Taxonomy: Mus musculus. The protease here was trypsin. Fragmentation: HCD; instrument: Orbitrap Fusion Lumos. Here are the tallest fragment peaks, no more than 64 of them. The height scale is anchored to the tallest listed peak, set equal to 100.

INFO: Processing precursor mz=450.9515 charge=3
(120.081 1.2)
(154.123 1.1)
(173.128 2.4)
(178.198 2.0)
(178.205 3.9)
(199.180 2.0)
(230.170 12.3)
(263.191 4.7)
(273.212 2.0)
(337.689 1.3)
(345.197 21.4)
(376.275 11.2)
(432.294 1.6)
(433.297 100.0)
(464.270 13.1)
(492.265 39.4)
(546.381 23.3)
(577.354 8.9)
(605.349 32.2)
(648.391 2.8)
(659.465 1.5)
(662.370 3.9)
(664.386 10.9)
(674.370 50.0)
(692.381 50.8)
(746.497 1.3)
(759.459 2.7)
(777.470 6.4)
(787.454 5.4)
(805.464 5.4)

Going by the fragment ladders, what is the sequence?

At charge 3+, a precursor m/z of 450.9515 gives a neutral mass of 1349.833 Da.

y series, C-terminal end first, starting from the mass of water plus a proton (19.018):
y1 376.275: +357.257 = K(+229.16)
y2 433.297: +57.022 = G
y3 546.381: +113.084 = L/I
y4 659.465: +113.084 = L/I
y5 746.497: +87.032 = S
Taking the last y ion from MH+ leaves 604.34 = a gap of unknown composition

b series, N-terminal residue first, counted from a proton (1.007):
b1 345.197: +344.190 = D with the terminal +229.16
b2 492.265: +147.068 = F
b3 605.349: +113.084 = L/I
b4 692.381: +87.032 = S
b5 805.464: +113.083 = L/I
Between the last b ion and the whole peptide (MH+ - H2O): 527.37 = a gap of unknown composition

The peptide that matches is [TMT6plex]-DFLSLIGK[TMT6plex], with a calculated mass of 1349.832 Da. Note that the steps do not separate L from I.

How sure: 99%
Explained peaks: 120.081: F immonium | 230.170: intact tag | 345.197: b1 | 376.275: y1 | 433.297: y2 | 464.270: a2 | 492.265: b2 | 546.381: y3 | 577.354: a3 | 605.349: b3 | 659.465: y4 | 664.386: a4 | 674.370: b4-H2O | 692.381: b4 | 746.497: y5 | 777.470: a5 | 787.454: b5-H2O | 805.464: b5